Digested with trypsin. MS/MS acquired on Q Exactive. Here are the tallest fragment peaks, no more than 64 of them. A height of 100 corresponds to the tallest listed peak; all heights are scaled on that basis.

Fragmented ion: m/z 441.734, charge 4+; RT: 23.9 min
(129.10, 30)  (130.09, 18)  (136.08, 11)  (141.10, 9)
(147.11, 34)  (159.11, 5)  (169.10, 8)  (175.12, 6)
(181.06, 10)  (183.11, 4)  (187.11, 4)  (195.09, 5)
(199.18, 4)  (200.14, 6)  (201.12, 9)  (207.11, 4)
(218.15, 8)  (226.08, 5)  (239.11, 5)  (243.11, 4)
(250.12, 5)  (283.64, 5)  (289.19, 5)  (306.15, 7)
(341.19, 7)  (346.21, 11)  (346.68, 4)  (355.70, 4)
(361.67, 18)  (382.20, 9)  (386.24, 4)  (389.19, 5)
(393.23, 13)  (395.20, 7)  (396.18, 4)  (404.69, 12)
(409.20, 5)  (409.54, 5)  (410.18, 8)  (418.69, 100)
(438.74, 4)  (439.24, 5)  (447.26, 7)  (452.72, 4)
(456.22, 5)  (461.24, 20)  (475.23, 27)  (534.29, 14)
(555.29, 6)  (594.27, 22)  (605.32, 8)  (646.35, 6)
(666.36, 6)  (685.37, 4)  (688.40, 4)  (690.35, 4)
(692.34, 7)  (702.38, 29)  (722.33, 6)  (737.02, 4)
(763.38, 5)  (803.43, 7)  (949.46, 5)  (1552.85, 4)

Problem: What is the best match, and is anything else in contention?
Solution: DGRGAHQNIIPASTGAAK (confidence 99%)

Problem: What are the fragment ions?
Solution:
m/z 129.10: y1-H2O
m/z 130.09: y1-NH3
m/z 141.10: int(PA-CO)
m/z 147.11: y1
m/z 169.10: int(PA)
m/z 200.14: y2-H2O
m/z 201.12: y2-NH3
m/z 218.15: y2
m/z 243.11: int(QN)
m/z 289.19: y3
m/z 346.21: y4
m/z 361.67: b7 2+
m/z 410.18: b8-NH3 2+
m/z 418.69: b8 2+
m/z 447.26: y5
m/z 475.23: b9 2+
m/z 534.29: y6
m/z 594.27: b6
m/z 605.32: y7
m/z 702.38: y8
m/z 722.33: b7
m/z 949.46: b9

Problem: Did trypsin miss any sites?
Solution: 1, after R3.